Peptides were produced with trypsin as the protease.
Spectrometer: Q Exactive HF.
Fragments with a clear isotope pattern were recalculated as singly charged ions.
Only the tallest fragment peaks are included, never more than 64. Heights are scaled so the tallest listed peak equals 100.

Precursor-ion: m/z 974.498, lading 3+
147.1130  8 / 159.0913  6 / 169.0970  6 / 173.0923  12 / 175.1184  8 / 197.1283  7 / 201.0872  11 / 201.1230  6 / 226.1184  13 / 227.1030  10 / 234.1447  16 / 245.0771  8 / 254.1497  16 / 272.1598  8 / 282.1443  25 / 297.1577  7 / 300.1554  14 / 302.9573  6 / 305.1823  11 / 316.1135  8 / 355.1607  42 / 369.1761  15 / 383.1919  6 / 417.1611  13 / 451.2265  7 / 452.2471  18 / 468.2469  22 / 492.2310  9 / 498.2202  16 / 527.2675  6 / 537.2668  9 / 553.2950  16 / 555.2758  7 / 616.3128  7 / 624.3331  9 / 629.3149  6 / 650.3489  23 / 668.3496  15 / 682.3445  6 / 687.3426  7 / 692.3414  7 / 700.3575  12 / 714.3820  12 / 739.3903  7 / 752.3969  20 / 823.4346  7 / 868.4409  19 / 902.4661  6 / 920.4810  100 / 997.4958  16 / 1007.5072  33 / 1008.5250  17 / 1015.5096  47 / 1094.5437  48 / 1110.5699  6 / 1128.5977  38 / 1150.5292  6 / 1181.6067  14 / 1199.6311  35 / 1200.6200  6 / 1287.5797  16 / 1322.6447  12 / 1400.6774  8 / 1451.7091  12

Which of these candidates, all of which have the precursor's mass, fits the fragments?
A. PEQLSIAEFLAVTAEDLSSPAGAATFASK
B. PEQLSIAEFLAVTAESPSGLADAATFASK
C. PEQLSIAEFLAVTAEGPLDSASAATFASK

A, peptide PEQLSIAEFLAVTAEDLSSPAGAATFASK. Matches (b and y ions) = 23 for A, 18 for B and 18 for C.

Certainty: 0.99
Labelled peaks: y1 147.11, internal-PA 169.10, internal-TA 173.09, internal-AE 201.09, internal-LS 201.12, internal-PAG 226.12, b2 227.10, y2 234.14, internal-ED 245.08, internal-SIA-H2O 254.15, internal-SIA 272.16, internal-PAGA 297.16, y3 305.18, internal-AED 316.11, b3 355.16, internal-TAED 417.16, b4-NH3 451.23, y4 452.25, b4 468.25, b5-H2O 537.27, y5 553.30, b5 555.28, y6 624.33, b6-H2O 650.35, b6 668.35, b7 739.39, y8 752.40, y9 823.43, b8 868.44, y10-H2O 902.47, y10 920.48, b9-H2O 997.50, y11 1007.51, b9 1015.51, y12 1094.54, b10-H2O 1110.57, b10 1128.60, b11-H2O 1181.61, b11 1199.63, y14 1322.64, y15 1451.71